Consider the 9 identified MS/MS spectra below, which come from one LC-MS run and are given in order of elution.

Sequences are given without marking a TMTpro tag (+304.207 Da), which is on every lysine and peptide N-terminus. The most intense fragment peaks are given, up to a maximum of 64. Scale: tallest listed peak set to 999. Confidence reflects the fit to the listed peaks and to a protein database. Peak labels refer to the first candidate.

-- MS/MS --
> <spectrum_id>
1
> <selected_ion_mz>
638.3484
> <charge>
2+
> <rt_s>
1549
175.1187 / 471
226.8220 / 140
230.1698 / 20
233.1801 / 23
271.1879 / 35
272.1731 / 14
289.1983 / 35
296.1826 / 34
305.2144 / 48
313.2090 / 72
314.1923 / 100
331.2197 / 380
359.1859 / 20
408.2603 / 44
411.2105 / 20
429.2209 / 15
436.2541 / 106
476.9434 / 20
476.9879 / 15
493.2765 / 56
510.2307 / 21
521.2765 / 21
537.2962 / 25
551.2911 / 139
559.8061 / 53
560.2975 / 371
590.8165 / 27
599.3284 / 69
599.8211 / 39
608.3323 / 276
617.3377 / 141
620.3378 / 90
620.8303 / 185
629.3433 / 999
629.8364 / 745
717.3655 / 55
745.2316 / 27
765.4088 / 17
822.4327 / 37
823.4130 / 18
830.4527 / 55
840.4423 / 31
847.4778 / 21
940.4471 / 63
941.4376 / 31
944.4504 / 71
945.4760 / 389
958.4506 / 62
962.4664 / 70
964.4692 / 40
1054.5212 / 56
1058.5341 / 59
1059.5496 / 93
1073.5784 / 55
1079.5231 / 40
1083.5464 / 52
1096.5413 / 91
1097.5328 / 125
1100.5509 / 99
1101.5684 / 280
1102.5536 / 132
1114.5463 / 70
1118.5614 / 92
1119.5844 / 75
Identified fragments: 175.1187 y1, 331.2197 y2, 840.4423 y7, 436.2541 b1, 493.2765 b2, 717.3655 b4, 359.1859 b4++, 830.4527 b5, 945.4760 b6, 1101.5684 b7, 551.2911 b7++, 313.2090 y2-H2O, 314.1923 y2-NH3, 429.2209 y3-NH3, 765.4088 y6-H2O, 822.4327 y7-H2O, 823.4130 y7-NH3, 408.2603 a1, 1073.5784 a7, 629.3433 parent-H2O++, 629.8364 parent-NH3++, 305.2144 intact tag
Peptide candidates:
1. MGHSIDRR (probable)
Mods: only the fixed ones
Calculated mass: 1274.6838 Da
Backbone bonds with an ion: 6 of 7
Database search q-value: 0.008
Stretches of unproven order: H3-S4

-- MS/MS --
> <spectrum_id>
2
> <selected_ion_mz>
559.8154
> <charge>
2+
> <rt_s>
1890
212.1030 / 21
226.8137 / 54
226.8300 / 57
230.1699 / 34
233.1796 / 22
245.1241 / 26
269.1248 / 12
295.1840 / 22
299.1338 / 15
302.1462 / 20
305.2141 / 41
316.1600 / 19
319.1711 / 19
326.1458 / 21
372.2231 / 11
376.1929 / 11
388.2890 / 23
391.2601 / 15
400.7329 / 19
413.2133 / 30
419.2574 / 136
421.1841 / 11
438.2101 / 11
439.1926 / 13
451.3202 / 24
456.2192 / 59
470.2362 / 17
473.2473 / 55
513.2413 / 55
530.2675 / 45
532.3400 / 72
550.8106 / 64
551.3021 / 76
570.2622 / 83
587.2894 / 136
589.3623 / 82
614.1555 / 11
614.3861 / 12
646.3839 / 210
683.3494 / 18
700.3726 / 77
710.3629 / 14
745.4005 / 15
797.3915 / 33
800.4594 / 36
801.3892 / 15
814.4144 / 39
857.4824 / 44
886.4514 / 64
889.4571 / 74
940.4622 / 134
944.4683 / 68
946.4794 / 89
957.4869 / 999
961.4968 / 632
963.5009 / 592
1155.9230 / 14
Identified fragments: 319.1711 y3, 376.1929 y4, 473.2473 y5, 530.2675 y6, 587.2894 y7, 700.3726 y8, 419.2574 b1, 532.3400 b2, 589.3623 b3, 646.3839 b4, 800.4594 b6, 857.4824 b7, 245.1241 y2-NH3, 302.1462 y3-NH3, 456.2192 y5-NH3, 513.2413 y6-NH3, 570.2622 y7-NH3, 683.3494 y8-NH3, 391.2601 a1, 550.8106 parent-H2O++, 551.3021 parent-NH3++, 212.1030 internal GGP, 269.1248 internal GGPG, 299.1338 internal PGGS, 305.2141 intact tag
Peptide candidates:
1. NIGGPGGSR (secure)
Mods: only the fixed ones
Calculated mass: 1117.6165 Da
Backbone bonds with an ion: 7 of 8
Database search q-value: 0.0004
Stretches of unproven order: S8-R9

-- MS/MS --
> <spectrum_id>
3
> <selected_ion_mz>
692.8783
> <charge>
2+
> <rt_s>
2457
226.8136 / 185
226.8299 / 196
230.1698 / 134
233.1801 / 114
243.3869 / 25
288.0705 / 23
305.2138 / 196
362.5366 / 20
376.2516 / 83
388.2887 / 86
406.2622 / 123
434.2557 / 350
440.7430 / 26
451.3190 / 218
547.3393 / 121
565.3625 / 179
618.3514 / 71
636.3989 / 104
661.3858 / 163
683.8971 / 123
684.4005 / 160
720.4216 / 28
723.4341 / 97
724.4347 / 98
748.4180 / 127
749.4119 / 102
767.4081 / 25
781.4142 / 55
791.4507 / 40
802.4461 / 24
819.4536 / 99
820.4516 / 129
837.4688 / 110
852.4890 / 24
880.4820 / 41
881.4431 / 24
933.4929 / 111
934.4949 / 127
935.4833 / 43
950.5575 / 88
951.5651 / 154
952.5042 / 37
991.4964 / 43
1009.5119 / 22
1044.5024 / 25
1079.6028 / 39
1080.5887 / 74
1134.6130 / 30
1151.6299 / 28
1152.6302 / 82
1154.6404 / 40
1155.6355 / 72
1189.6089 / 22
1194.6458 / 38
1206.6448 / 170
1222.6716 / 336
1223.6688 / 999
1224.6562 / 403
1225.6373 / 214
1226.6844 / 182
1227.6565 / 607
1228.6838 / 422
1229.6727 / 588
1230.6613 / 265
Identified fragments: 767.4081 y7, 881.4431 y8, 1009.5119 y9, 376.2516 b1, 618.3514 b3, 781.4142 b4, 880.4820 b5, 991.4964 y9-H2O, 852.4890 a5, 305.2138 intact tag
Peptide candidates:
1. AQNYVGSSVR (probable)
Mods: only the fixed ones
Calculated mass: 1383.7431 Da
Backbone bonds with an ion: 5 of 9
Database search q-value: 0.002
Stretches of unproven order: G6-R10

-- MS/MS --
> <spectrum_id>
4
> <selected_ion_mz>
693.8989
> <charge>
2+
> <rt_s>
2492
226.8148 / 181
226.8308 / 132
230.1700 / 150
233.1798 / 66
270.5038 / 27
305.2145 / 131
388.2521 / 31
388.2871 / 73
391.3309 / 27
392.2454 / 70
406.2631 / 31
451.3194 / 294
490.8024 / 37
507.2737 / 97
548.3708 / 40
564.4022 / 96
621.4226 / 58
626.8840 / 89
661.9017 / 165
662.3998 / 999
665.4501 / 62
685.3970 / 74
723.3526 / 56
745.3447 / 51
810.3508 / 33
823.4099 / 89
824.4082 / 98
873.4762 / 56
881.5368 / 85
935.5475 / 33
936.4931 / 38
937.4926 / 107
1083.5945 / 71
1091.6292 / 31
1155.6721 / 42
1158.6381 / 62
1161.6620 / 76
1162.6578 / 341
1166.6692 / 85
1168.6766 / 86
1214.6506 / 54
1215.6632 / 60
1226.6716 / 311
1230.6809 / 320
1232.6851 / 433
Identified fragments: 451.3194 y1, 564.4022 y2, 621.4226 y3, 935.5475 y6, 936.4931 b6, 661.9017 parent-CH4SO++, 685.3970 parent-NH3++, 305.2145 intact tag
Peptide candidates:
1. M[+15.9949]NEAGIK (probable)
Mods: oxidation on M1
Calculated mass: 1385.7834 Da
Backbone bonds with an ion: 4 of 6
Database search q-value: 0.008
Stretches of unproven order: N2-A4

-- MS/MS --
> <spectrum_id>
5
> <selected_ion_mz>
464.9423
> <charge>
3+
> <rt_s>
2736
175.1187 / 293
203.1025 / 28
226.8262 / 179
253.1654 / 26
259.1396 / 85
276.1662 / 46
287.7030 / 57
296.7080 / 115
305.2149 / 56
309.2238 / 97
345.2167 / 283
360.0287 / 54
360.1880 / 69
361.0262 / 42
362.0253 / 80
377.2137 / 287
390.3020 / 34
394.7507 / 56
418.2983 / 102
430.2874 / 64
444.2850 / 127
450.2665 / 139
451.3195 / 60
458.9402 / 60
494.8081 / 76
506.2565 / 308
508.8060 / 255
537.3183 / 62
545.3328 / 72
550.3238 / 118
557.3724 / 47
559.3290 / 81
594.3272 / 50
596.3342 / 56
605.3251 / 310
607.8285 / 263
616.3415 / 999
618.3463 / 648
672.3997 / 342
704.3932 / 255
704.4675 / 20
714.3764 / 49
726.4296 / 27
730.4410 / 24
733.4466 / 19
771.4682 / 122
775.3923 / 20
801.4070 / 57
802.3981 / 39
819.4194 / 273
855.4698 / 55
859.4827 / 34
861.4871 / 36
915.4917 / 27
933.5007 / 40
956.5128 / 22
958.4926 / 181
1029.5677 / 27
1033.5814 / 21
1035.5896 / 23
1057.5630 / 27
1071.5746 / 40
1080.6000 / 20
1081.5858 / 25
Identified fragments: 175.1187 y1, 276.1662 y2, 377.2137 y3, 506.2565 y4, 605.3251 y5, 704.3932 y6, 819.4194 y7, 418.2983 b1, 287.7030 b2++, 345.2167 b3++, 394.7507 b4++, 444.2850 b5++, 508.8060 b6++, 559.3290 b7++, 259.1396 y2-NH3, 360.1880 y3-NH3, 801.4070 y7-H2O, 802.3981 y7-NH3, 958.4926 y8-NH3, 557.3724 b2-NH3, 672.3997 b3-NH3, 771.4682 b4-NH3, 550.3238 b7-H2O++, 390.3020 a1, 458.9402 parent-H2O+++, 203.1025 internal TT, 305.2149 intact tag
Peptide candidates:
1. IRDVVETTR (secure)
Mods: only the fixed ones
Calculated mass: 1391.8057 Da
Backbone bonds with an ion: 8 of 8
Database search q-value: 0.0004
Stretches of unproven order: none

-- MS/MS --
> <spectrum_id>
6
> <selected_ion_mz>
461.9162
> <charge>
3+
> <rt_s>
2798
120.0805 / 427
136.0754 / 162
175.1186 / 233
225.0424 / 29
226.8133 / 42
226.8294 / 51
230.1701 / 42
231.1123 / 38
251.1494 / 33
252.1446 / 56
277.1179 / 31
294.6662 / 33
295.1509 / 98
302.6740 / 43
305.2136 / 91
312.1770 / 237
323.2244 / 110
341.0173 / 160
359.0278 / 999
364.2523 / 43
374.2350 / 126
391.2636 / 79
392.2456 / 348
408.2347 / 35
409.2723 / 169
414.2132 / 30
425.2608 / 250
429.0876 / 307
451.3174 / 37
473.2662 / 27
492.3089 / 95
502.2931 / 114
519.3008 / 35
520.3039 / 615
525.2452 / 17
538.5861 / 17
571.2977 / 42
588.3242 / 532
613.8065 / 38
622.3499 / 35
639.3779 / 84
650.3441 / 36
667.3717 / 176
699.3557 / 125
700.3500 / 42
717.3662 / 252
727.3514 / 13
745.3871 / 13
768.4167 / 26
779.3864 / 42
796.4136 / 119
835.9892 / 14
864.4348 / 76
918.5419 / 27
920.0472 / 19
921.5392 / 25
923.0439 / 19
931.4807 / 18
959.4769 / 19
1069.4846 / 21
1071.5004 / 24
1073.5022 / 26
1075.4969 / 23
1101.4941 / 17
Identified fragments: 175.1186 y1, 312.1770 y2, 425.2608 y3, 588.3242 y4, 294.6662 y4++, 717.3662 y5, 864.4348 y6, 392.2456 b1, 520.3039 b2, 667.3717 b3, 796.4136 b4, 959.4769 b5, 295.1509 y2-NH3, 408.2347 y3-NH3, 571.2977 y4-NH3, 699.3557 y5-H2O, 502.2931 b2-H2O, 650.3441 b3-NH3, 779.3864 b4-NH3, 364.2523 a1, 492.3089 a2, 639.3779 a3, 768.4167 a4, 931.4807 a5, 251.1494 internal IH, 277.1179 internal FE, 414.2132 internal YIH, 120.0805 imm F, 136.0754 imm Y, 305.2136 intact tag
Peptide candidates:
1. SQFEYIHR (secure)
Mods: only the fixed ones
Calculated mass: 1382.7267 Da
Backbone bonds with an ion: 7 of 7
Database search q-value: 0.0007
Stretches of unproven order: none

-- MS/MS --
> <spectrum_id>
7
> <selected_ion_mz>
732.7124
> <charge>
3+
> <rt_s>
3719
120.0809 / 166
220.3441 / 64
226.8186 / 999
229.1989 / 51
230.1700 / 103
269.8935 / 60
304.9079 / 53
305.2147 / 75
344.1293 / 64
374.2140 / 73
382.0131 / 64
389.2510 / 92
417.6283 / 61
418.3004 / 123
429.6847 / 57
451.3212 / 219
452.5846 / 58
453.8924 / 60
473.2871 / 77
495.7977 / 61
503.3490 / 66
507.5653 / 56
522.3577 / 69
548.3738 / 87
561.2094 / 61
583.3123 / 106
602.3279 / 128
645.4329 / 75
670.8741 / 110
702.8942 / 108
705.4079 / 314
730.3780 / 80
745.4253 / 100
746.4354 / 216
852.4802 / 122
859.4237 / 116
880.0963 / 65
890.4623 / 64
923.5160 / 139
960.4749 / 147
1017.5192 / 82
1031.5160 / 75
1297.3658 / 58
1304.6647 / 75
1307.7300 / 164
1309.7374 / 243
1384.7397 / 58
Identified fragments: 374.2140 y4, 473.2871 y5, 602.3279 y6, 730.3780 y7, 859.4237 y8, 960.4749 y9, 1031.5160 y10, 503.3490 b2, 705.4079 b4, 852.4802 b5, 923.5160 b6, 120.0809 imm F, 305.2147 intact tag
Peptide candidates:
1. VVSDFAANGATEQEVAAGR (secure)
Mods: only the fixed ones
Calculated mass: 2195.1143 Da
Backbone bonds with an ion: 11 of 18
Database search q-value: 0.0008
Stretches of unproven order: V1-V2, S3-D4, A7-G9, A16-R19

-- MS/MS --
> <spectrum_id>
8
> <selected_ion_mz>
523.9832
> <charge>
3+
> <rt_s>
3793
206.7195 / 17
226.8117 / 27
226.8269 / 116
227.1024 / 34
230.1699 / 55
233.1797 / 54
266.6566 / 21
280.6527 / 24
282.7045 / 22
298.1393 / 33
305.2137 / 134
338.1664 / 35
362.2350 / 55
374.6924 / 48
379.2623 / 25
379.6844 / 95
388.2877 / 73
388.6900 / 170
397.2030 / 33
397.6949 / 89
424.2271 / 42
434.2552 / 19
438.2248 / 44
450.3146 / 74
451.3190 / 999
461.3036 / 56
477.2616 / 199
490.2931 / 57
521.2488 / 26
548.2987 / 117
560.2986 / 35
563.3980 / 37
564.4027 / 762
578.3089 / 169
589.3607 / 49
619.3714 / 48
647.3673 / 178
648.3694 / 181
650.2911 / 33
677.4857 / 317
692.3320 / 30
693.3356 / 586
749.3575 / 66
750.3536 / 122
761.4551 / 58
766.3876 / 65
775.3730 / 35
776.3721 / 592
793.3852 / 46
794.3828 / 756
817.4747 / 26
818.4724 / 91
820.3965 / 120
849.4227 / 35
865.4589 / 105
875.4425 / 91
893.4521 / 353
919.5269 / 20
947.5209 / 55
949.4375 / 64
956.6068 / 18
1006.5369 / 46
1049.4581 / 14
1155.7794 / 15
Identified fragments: 451.3190 y1, 564.4027 y2, 282.7045 y2++, 677.4857 y3, 362.2350 b1, 477.2616 b2, 578.3089 b3, 693.3356 b4, 794.3828 b5, 893.4521 b6, 1006.5369 b7, 560.2986 b3-H2O, 776.3721 b5-H2O, 875.4425 b6-H2O, 766.3876 a5, 865.4589 a6, 305.2137 intact tag
Peptide candidates:
1. GDTDTVLLK (secure)
Mods: only the fixed ones
Calculated mass: 1568.9271 Da
Backbone bonds with an ion: 8 of 8
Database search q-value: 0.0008
Stretches of unproven order: none

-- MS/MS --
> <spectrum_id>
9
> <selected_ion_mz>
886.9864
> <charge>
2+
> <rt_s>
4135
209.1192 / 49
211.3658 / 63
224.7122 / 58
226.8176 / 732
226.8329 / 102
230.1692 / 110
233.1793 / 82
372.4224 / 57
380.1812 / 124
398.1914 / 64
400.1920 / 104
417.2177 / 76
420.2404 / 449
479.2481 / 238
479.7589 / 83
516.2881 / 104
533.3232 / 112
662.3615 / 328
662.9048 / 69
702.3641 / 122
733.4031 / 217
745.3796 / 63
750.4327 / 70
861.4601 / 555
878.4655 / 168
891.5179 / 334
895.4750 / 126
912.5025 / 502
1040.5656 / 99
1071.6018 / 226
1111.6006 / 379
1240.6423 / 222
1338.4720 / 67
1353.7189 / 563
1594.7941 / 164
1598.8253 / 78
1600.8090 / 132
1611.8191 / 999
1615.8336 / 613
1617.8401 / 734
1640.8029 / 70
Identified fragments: 417.2177 y3, 516.2881 y4, 702.3641 y5, 912.5025 y7, 1040.5656 y8, 1111.6006 y9, 1240.6423 y10, 1353.7189 y11, 420.2404 b1, 533.3232 b2, 662.3615 b3, 733.4031 b4, 861.4601 b5, 1071.6018 b7, 1598.8253 b11, 400.1920 y3-NH3, 895.4750 y7-NH3, 878.4655 parent-NH3++
Peptide candidates:
1. DLEAQPLWVNQR (secure)
Mods: only the fixed ones
Calculated mass: 1771.9542 Da
Backbone bonds with an ion: 9 of 11
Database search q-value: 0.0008
Stretches of unproven order: P6-L7, N10-Q11

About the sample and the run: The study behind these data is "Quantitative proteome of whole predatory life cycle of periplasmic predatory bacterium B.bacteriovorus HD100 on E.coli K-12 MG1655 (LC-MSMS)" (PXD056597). Species: Bdellovibrio bacteriovorus HD100. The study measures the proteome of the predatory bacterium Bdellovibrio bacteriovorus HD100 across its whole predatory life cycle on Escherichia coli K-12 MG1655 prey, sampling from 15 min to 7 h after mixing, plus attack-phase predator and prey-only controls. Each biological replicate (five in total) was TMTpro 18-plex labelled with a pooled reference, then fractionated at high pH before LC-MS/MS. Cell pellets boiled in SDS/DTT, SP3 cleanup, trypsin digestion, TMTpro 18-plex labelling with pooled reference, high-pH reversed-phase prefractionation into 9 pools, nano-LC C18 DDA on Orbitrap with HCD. Experimental condition: strain: HD100 and K-12 MG1655; material: cell pellet; genotype: wild type; medium: Ca/HEPES buffer. The protease used was trypsin. MS/MS acquired on Orbitrap Fusion Lumos.